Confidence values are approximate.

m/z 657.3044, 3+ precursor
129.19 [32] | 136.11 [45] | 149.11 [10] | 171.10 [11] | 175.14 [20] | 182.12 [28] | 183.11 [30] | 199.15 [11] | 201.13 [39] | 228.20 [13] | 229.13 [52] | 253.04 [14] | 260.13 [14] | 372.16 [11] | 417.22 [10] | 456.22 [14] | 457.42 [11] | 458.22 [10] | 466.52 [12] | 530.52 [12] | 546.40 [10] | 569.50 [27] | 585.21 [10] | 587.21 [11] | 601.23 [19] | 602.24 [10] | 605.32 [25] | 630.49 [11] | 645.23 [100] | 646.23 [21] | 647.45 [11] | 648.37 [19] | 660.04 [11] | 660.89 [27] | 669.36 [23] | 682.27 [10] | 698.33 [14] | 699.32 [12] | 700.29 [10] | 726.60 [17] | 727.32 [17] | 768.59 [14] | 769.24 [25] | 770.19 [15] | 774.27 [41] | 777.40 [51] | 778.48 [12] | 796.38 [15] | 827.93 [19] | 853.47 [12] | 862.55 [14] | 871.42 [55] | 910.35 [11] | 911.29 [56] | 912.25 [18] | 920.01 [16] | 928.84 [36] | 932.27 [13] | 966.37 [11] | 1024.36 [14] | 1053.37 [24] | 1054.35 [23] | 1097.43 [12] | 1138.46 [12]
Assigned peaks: 175.14 -> y1 +R, 645.23 -> y5, 774.27 -> y6 +E, 911.29 -> y7 +H, 456.22 -> y7^2, 1024.36 -> y8 +L, 1138.46 -> y9 +N, 605.32 -> y10^2 +A, 669.36 -> y11^2 +Q, 727.32 -> y12^2 +D, 777.40 -> y13^2 +T, 827.93 -> y14^2 +T, 871.42 -> y15^2 +S, 928.84 -> y16^2 +D, 229.13 -> b2 +LD, 530.52 -> b10^2, 201.13 -> a2, 646.23 -> y5 M+1, 912.25 -> y7 M+1
Leading candidate: LDSTTDQANLHEPNQMR
Estimated probability: 99%
Modified residues: none
Precursor error: -2.3 ppm
Backbone bonds with an ion: 13 of 16
Observed mass: 1968.891 Da
Residues the ladder does not order: P13-M16

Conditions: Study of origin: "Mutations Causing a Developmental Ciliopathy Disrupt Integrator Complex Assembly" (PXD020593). The study's record names Drosophila melanogaster and Homo sapiens. The study identifies INTS13 germline variants in families with an oral-facial-digital ciliopathy and tests how they affect Integrator complex assembly. These runs are affinity pull-downs from nuclear extracts of S2 cells expressing tagged wild-type INTS13, the two patient-derived INTS13 variants, or INTS15, compared with control pull-downs, to identify co-purifying Integrator subunits. Proteolytic enzyme: trypsin. The experiment used Orbitrap Fusion as its mass spectrometer. Fragment tolerance: 0.5 m/z.